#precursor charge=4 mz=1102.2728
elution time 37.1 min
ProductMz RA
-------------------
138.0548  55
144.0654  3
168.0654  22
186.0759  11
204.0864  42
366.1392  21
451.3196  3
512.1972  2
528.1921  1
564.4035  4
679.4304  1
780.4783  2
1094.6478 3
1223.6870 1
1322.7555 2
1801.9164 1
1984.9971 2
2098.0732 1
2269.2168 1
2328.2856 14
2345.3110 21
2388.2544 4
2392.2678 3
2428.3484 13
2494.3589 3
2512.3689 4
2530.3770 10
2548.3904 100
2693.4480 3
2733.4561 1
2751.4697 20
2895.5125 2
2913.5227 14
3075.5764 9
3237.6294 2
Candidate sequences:
1) [TMTpro]-NQK[TMTpro]DEVNETDLK[TMTpro] carrying about 2061 Da of N-glycan of unsettled composition	strong
Neutral mass: 4405.062 Da
Fragment matches:
mz,ion
2548.3904,Y1
138.0548,HexNAc fragment oxonium
204.0864,HexNAc oxonium
168.0654,HexNAc-2H2O oxonium
2345.3110,Y0
366.1392,HexHexNAc oxonium
2751.4697,Y2
2913.5227,Y3
186.0759,HexNAc-H2O oxonium
3075.5764,Y4
564.4035,y(2)
1094.6478,b(4)
144.0654,HexNAc fragment oxonium
451.3196,y(1)
512.1972,HexHexNAcFuc oxonium
3237.6294,Y5
1322.7555,b(6)
780.4783,y(4)
1223.6870,b(5)
528.1921,Hex2HexNAc oxonium
679.4304,y(3)

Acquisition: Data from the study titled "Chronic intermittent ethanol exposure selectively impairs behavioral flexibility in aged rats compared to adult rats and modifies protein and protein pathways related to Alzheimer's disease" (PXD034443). The sample was taken from Rattus norvegicus. Recorded for this sample: material: hippocampus; time: aged (70 weeks old at start); tmt mix: ethanol gavage and water gavage rats; fraction: 18. Digestion of the proteins employed trypsin. For these measurements the instrument was Q Exactive HF.